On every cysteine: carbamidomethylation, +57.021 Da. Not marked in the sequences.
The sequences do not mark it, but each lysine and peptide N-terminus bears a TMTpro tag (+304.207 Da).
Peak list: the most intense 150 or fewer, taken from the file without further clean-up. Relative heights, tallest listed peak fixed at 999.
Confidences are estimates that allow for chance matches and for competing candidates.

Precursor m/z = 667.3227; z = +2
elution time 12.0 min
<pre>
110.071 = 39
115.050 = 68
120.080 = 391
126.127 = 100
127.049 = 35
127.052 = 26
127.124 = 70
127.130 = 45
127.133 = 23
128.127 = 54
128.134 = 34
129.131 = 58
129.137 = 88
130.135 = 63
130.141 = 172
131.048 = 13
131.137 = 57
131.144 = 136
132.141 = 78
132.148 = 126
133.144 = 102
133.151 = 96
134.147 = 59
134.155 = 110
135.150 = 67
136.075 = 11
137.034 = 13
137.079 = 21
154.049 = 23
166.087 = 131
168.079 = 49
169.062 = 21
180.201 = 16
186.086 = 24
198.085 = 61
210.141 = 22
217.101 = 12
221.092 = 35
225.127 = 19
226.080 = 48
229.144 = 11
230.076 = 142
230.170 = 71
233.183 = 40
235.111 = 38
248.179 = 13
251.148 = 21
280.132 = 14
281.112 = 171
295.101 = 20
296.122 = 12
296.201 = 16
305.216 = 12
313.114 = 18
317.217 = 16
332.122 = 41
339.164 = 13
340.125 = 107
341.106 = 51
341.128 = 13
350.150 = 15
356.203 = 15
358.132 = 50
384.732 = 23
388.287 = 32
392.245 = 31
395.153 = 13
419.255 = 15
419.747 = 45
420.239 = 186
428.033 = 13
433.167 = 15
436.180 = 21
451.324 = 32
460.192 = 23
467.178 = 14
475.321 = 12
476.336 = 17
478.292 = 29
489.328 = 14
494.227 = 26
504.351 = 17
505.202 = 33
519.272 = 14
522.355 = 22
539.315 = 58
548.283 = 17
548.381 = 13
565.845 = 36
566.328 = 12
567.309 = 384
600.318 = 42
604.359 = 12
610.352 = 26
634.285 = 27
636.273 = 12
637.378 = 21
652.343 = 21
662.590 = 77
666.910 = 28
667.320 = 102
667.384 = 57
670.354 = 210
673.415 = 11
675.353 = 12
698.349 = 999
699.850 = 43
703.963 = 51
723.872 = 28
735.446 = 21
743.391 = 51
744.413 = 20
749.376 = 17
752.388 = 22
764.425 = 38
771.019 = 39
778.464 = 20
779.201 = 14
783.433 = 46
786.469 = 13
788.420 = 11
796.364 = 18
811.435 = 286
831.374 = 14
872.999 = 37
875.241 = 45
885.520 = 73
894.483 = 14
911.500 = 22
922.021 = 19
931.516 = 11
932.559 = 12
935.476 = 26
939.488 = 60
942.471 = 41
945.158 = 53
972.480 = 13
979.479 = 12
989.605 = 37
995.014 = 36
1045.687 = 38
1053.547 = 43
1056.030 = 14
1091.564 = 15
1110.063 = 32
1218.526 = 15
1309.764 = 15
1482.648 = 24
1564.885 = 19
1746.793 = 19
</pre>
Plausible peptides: {"DFMIQGGDF": "99%"}
Chemical formula: C54[13C]7H89N11[15N]2O18S | Backbone bonds with an ion: 7 of 8
Marked peaks: b3 698.35, imm. F 120.08, b2 567.31, b4 811.44, a3 670.35, b1 420.24, reporter ion 130.14, y2 281.11, internal-GGD 230.08, reporter ion 131.14, y1 166.09, reporter ion 132.15, reporter ion 134.16, reporter ion 133.14, precursor++ 667.32, reporter ion 126.13, reporter ion 133.15, reporter ion 129.14, reporter ion 132.14, reporter ion 127.12, internal-GG 115.05, reporter ion 135.15, reporter ion 130.14, b5 939.49, reporter ion 134.15, reporter ion 129.13, a2 539.32, reporter ion 131.14, reporter ion 128.13, internal-QGGD 358.13, a4 783.43, reporter ion 127.13, b7 1053.55, reporter ion 128.13, y5-H2O 505.20, a1 392.25, internal-QG 186.09, reporter ion 127.13, a5 911.50, y4 395.15, whole tag 305.22, b6-NH3 979.48

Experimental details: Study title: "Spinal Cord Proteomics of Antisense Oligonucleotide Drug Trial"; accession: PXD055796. The sample under study is from Homo sapiens. Sample conditions: run type: fraction series; material: spinal cord tissue; extract: high-pH reversed-phase peptide fraction; fraction: 62. Peptides were generated by digestion with trypsin. The instrument was Orbitrap Astral, and the fragmentation method was HCD.